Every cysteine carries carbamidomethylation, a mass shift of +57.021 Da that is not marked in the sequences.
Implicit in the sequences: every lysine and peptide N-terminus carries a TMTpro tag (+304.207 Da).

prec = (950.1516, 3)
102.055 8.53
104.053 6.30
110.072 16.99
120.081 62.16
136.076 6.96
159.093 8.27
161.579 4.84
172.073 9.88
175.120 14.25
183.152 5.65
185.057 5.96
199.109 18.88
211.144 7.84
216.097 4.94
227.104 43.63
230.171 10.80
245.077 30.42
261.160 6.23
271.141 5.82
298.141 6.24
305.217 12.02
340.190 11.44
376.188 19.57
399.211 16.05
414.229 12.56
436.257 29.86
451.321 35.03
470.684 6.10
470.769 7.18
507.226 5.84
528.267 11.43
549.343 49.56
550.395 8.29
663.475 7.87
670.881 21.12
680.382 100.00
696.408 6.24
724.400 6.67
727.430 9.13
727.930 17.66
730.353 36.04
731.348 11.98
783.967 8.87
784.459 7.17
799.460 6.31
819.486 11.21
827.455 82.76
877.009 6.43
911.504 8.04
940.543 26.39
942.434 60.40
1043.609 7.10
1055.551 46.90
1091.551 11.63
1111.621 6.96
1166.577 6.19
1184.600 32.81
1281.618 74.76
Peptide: MIMFLDELGNVPELPDTTEHSR (confidence 99%)
Mods: only the fixed ones
Chemical formula: C118[13C]7H199N29[15N]2O40S2
Cleavages seen: 13 of 21
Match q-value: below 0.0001
Observed mass: 2847.433 Da
Order taken from the database: L8-V11, P12-E13, P15-D16, T17-E19, H20-S21
Ion assignments:
680.382,b3
827.455,b4
1281.618,y11
120.081,Imm-F
942.434,y8
549.343,b2
1055.551,b6
227.104,int PE
730.353,y6
1184.600,b7
245.077,int DE
436.257,b1
940.543,b5
376.188,int FLD
199.109,int PE-CO
110.072,Imm-H
399.211,y3
175.120,y1
305.217,tag ion
340.190,int PEL
528.267,y9^2
172.073,int GN
102.055,Imm-E
211.144,int LP
799.460,a4
104.053,Imm-M
261.160,int FL
271.141,int GNV
183.152,int LP-CO

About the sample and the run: Species of origin: Mus musculus. The digesting enzyme was trypsin. These spectra were measured on Orbitrap Fusion Lumos.